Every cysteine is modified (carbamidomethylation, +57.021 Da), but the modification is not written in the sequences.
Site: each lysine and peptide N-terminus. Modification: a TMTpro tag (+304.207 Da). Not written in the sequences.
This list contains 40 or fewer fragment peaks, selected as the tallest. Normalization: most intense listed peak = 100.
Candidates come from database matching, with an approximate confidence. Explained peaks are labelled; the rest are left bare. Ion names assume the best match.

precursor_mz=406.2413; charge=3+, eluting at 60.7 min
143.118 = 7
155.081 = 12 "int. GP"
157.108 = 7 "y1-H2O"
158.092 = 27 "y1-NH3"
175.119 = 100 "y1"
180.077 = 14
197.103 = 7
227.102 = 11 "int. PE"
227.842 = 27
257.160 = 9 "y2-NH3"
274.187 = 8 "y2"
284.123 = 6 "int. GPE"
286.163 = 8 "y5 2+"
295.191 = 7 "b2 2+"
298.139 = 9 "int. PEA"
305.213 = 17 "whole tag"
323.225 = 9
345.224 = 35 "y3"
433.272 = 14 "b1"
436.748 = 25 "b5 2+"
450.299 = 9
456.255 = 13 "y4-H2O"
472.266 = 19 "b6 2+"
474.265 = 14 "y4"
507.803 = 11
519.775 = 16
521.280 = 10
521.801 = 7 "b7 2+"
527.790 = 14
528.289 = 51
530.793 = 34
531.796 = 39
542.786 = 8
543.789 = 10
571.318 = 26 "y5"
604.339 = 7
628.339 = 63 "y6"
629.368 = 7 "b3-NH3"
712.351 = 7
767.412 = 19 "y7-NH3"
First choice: QRGPEAVR [almost certain]
Formula: C45[13C]7H90N16[15N]2O15
Theoretical neutral mass: 1215.7009 Da
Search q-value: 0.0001
From protein: Neurobeachin (NBEA, Q8NFP9)
Protein positions: 2506-2513
Organism: Homo sapiens
Measured neutral mass: 1215.702 Da

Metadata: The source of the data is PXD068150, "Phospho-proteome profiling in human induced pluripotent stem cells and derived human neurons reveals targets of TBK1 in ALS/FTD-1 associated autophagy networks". The material is from Homo sapiens. Sample conditions: method: TMTpro 18-plex, Orbitrap HCD MS2. Proteins were digested with trypsin. Fragmentation mode: HCD.